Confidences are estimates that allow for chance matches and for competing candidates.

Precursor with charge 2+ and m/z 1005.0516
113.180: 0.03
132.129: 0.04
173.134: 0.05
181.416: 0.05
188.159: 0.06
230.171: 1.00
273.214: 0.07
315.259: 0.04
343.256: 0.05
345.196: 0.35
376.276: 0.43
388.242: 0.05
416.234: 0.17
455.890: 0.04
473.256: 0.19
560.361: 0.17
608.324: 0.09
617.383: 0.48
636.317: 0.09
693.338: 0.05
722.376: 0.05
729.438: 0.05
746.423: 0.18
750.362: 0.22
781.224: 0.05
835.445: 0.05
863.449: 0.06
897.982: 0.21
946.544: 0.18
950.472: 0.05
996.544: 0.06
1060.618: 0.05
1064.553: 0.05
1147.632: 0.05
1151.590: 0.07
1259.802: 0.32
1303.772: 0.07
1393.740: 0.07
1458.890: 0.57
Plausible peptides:
1) [TMT6plex]-DAGYGGLSLSIEGPSK[TMT6plex] [99%]
Monoisotopic mass: 2008.0883 Da; Error: +0.2 ppm; Cleavages seen: 13 of 15; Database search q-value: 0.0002; From protein: Filamin-A (FLNA, P21333); Residues: 2074-2089; Organism: Homo sapiens; Measured neutral mass: 2008.089 Da; Order not fixed by the main ion series: S10-I11, P14-S15
Marked peaks: {"230.171": "intact tag", "617.383": "y4", "376.276": "y1", "345.196": "b1", "750.362": "b6", "473.256": "b3", "946.544": "y7", "746.423": "y5", "560.361": "y3", "416.234": "b2", "636.317": "b4", "608.324": "a4", "996.544": "parent-NH3++", "863.449": "b7", "950.472": "b8", "388.242": "a2", "693.338": "b5"}

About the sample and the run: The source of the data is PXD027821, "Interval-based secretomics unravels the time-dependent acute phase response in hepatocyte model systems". The sample is from Homo sapiens. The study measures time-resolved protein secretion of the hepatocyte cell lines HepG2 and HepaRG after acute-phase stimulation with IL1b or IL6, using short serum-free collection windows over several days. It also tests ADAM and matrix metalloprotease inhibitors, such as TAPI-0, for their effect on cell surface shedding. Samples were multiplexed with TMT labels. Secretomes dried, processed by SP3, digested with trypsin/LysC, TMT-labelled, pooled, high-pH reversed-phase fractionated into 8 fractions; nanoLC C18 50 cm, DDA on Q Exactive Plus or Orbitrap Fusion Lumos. The sample: material: secretome (cell culture supernatant). Peptides were produced with trypsin as the protease.